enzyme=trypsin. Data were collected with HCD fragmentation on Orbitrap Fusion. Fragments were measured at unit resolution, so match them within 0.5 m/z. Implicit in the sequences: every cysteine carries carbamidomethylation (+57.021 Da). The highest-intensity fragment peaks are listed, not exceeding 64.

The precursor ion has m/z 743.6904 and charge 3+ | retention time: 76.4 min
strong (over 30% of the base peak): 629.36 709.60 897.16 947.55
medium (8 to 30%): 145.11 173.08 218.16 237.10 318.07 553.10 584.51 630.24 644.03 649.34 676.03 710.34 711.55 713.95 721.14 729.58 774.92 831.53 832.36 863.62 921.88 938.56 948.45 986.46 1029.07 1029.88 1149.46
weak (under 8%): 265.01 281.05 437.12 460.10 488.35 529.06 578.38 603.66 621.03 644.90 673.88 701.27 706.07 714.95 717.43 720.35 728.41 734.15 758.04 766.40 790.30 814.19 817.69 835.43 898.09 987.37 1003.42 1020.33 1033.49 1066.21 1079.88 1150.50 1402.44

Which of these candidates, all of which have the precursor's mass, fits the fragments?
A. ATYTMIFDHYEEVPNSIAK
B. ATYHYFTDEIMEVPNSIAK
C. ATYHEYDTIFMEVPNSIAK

ATYTMIFDHYEEVPNSIAK, labeled A.

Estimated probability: 99%
Fragment matches: y2 = 218.16 | y6 = 629.36 | y7 = 728.41 | y9 = 986.46 | y10 = 1149.46 | y11++ = 644.03 | y12++ = 701.27 | y13++ = 774.92 | y14++ = 831.53 | y15++ = 897.16 | y16++ = 947.55 | y17++ = 1029.07 | b2 = 173.08 | b4 = 437.12 | y7-H2O = 710.34 | y16-H2O++ = 938.56 | b3-H2O = 318.07 | a2 = 145.11 | y6 iso1 = 630.24 | y9 iso1 = 987.37 | y10 iso1 = 1150.50